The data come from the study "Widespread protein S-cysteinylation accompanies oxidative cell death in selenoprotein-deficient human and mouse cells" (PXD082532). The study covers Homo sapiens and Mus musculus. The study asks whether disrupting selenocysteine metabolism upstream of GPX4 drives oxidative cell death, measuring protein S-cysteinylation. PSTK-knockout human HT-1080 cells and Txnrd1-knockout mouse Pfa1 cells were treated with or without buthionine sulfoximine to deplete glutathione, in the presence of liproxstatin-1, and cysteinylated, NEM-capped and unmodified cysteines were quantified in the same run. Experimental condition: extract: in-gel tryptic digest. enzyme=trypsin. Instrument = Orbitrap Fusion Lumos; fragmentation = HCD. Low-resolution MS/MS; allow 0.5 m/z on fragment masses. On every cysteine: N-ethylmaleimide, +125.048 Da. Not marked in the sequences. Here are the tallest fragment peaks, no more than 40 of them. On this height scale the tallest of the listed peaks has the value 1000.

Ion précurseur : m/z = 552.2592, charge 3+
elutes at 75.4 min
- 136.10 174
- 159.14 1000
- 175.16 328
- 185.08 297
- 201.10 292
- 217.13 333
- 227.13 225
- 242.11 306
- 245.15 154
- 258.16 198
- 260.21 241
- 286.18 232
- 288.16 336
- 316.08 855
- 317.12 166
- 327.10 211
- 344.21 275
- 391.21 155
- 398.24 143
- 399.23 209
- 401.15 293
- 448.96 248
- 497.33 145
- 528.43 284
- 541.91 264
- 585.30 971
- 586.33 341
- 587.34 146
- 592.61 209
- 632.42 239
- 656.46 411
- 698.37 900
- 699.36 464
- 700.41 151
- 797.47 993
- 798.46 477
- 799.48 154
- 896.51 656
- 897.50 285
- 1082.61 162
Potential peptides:
1. DCGATWVVLGHSER, probability 0.99
PTMs: only the fixed ones; Monoisotopic mass: 1653.7569 Da; Precursor mass error: -0.7 ppm; Intensity explained: 74%; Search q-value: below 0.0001; Protein: Triosephosphate isomerase (TPI1, P60174); Location: 86-99; Stretches of unproven order: D1-C2, S12-E13
Assigned peaks: 175.16 [y1] | 391.21 [y3] | 528.43 [y4] | 585.30 [y5] | 698.37 [y6] | 797.47 [y7] | 399.23 [y7 2+] | 896.51 [y8] | 448.96 [y8 2+] | 1082.61 [y9] | 541.91 [y9 2+] | 592.61 [y10 2+] | 656.46 [y12 2+] | 344.21 [b2] | 401.15 [b3] | 201.10 [b3 2+] | 286.18 [y2-H2O] | 316.08 [a2] | 159.14 [imm W] | 586.33 [y5 iso1] | 699.36 [y6 iso1] | 798.46 [y7 iso1] | 897.50 [y8 iso1]